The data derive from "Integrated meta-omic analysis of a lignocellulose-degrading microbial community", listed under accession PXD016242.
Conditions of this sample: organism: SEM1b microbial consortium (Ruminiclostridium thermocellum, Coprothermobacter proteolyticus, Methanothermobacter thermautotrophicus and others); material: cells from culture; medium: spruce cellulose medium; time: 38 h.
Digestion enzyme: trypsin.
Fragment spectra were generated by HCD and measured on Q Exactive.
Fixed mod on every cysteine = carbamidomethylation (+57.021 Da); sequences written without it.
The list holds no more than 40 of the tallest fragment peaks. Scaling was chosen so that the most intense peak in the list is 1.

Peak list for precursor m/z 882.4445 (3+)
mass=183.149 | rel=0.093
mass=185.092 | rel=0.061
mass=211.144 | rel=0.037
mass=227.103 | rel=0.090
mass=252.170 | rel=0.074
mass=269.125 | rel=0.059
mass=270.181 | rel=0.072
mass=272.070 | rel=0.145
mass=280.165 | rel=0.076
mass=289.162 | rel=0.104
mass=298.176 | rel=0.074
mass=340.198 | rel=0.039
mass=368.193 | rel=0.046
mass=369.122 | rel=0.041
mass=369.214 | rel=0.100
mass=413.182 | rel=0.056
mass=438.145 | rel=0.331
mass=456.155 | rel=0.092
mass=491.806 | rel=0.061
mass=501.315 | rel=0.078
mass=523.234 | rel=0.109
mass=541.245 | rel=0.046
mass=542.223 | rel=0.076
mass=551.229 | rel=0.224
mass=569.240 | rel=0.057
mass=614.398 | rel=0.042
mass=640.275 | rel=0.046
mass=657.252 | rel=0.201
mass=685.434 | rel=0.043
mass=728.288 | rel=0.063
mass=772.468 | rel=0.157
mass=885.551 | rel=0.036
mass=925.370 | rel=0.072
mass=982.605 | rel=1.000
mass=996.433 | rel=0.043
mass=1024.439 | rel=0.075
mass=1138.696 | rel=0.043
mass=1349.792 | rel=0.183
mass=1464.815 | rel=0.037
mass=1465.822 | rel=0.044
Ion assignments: y3 = 289.162, y5 = 501.315, y6 = 614.398, y7 = 685.434, y8 = 772.468, y9 = 885.551, y10 = 982.605, y10++ = 491.806, y12 = 1138.696, y14 = 1349.792, y15 = 1464.815, b2 = 272.070, b3 = 369.122, b4 = 456.155, b5 = 569.240, b6 = 640.275, b4-H2O = 438.145, b5-H2O = 551.229, a5 = 541.245, int(PI-CO) = 183.149, int(PS) = 185.092, int(PI) = 211.144, int(PE) = 227.103, int(PNG) = 269.125, int(LVG) = 270.181, int(PSI-H2O) = 280.165, int(PSI) = 298.176, int(PNGV) = 368.193, int(PSIA) = 369.214, int(PEW) = 413.182, int(PEWE) = 542.223, int(PEWED) = 657.252, y15 iso1 = 1465.822
Potential peptides:
* (-17.03)-QCPSIAPEWEDPNGVPISAILVGGR [99%]
Calculated monoisotopic mass: 2644.2955 Da
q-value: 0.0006
Species: Thermoclostridium stercorarium
Residues the ladder does not order: Q1-C2, P7-E10, P12-N13, G14-V15, L21-V22, G23-R25